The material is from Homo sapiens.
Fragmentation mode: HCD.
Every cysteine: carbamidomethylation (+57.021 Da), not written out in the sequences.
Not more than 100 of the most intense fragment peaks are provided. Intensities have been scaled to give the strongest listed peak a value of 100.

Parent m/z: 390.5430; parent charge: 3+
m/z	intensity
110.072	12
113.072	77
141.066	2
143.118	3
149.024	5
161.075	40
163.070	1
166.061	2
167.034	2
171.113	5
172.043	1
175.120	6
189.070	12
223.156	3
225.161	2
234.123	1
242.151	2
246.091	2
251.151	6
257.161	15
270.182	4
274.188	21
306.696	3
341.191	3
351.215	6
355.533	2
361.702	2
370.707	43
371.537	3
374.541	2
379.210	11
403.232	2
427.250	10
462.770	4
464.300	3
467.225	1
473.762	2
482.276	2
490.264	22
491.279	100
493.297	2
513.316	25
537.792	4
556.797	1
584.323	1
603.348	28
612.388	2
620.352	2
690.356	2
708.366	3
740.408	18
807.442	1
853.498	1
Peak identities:
imm. H 110.072
a2 161.075
y1 175.120
b2 189.070
int. IH-CO 223.156
int. GAI 242.151
b3 246.091
int. IH 251.151
y2-NH3 257.161
y2 274.188
y6-H2O++ 361.702
y6++ 370.707
y10+++ 371.537
int. GAIH 379.210
y3 403.232
y7++ 427.250
y8++ 462.770
int. HLSE 467.225
y9-H2O++ 482.276
y4 490.264
y9++ 491.279
y10++ 556.797
y5 603.348
y6 740.408
y7 853.498
Best hit: GMGAIHLSEVR (almost certain, 99%)
PTMs: none
Elemental formula: C49H84N16O15S
Calculated monoisotopic mass: 1168.6023 Da
Error: +4.2 ppm
Intensity explained: 68%
From protein: Lysyl oxidase homolog 3 (LOXL3, P58215)
Observed mass: 1168.607 Da